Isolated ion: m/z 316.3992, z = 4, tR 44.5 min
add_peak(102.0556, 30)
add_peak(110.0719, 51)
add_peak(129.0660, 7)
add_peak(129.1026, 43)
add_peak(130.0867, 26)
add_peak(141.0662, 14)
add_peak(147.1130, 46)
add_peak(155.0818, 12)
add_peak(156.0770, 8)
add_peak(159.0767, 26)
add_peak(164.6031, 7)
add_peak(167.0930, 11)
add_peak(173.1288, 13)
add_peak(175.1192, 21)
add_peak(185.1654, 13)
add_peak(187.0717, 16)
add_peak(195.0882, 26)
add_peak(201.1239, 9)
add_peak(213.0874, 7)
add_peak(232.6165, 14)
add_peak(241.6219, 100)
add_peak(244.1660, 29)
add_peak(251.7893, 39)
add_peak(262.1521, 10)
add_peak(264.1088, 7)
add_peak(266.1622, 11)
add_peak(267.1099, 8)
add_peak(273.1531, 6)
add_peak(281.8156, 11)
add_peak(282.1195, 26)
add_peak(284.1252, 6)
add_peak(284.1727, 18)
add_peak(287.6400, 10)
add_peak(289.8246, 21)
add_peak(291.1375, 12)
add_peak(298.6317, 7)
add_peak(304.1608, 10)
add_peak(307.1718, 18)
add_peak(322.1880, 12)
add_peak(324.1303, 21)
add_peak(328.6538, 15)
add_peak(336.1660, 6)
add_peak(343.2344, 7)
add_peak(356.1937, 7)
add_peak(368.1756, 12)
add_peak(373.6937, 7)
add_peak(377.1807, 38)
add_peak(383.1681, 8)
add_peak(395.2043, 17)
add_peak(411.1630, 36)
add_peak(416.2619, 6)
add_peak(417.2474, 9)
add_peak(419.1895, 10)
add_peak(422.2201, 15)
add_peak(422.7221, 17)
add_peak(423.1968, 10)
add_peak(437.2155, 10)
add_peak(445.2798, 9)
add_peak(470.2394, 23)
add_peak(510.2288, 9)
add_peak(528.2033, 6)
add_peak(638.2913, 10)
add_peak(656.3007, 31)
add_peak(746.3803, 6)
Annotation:
m/z 147.11: y1
m/z 284.17: y2
m/z 470.24: y4
m/z 656.30: y6
m/z 328.65: y6++
m/z 377.18: y7++
m/z 251.79: y7+++
m/z 282.12: b3
m/z 411.16: b4
m/z 510.23: b5
m/z 129.10: y1-H2O
m/z 130.09: y1-NH3
m/z 266.16: y2-H2O
m/z 395.20: y3-H2O
m/z 291.14: y5-H2O++
m/z 638.29: y6-H2O
m/z 368.18: y7-H2O++
m/z 264.11: b3-H2O
m/z 383.17: a4
m/z 284.13: internal PGE
m/z 324.13: internal GHE
m/z 423.20: internal GHEV
m/z 102.06: imm(E)
m/z 110.07: imm(H)
Peptide: SGHEVPGEGEHK, probability 99%
Calculated monoisotopic mass: 1261.5687 Da | Share of listed intensity explained: 49% | Cleavages seen: 7 of 11 | Specificity: one end was not made by the enzyme

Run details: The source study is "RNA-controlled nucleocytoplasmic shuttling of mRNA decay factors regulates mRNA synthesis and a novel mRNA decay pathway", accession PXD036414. Organism of origin: Saccharomyces cerevisiae. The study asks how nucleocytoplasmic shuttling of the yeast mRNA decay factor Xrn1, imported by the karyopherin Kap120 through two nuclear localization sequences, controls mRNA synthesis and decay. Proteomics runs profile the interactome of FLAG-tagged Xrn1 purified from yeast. Recorded for this sample: treatment: anti-FLAG pull-down (bait Xrn1-FLAG); extract: SDS-PAGE in-gel tryptic digest. Proteins were proteolysed with trypsin. The peptide ions were fragmented by HCD; the mass spectrometer was Q Exactive.